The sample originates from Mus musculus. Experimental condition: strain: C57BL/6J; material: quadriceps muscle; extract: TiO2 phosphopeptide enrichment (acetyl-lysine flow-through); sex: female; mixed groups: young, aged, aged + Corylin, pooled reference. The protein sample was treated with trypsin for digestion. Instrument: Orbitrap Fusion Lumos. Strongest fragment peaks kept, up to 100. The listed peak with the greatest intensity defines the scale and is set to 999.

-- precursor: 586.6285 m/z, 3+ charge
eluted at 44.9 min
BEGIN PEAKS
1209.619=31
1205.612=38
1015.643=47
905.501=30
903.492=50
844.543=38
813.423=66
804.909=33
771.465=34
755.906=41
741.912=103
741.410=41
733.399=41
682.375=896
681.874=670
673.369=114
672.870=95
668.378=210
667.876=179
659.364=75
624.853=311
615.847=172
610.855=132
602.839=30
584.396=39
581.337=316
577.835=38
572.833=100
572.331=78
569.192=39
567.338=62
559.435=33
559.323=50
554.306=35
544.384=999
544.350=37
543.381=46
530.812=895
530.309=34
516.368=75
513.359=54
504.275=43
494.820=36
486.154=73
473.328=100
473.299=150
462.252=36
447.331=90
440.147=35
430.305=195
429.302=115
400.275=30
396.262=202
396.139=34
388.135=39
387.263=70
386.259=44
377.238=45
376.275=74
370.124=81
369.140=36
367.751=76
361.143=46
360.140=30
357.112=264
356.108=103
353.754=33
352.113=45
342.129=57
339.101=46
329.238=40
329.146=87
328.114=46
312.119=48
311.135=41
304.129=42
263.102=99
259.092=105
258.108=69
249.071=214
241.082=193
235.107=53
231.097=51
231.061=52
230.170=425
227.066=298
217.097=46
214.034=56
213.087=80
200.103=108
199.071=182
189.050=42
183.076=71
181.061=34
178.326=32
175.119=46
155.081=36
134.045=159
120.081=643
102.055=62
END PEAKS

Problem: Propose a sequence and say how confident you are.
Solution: [+229.1629]-FK[+229.1629]GPGDTSNFDD
P(correct): 99%

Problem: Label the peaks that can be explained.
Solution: immonium F at 120.08; y1 at 134.05; intact tag at 230.17; y2-H2O at 231.06; y2 at 249.07; b2^2+ at 367.75; b1 at 377.24; y3 at 396.14; b3^2+ at 396.26; b5^2+ at 473.30; b6^2+ at 530.81; b7-H2O^2+ at 572.33; b7-H2O^2+ isotope at 572.83; b7^2+ at 581.34; b8-H2O^2+ at 615.85; b8^2+ at 624.85; b9-H2O^2+ at 672.87; b9-H2O^2+ isotope at 673.37; b9^2+ at 681.87; b9^2+ isotope at 682.38

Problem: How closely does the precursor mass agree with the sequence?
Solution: Against the calculated m/z of 586.6297, the error is -2.1 ppm.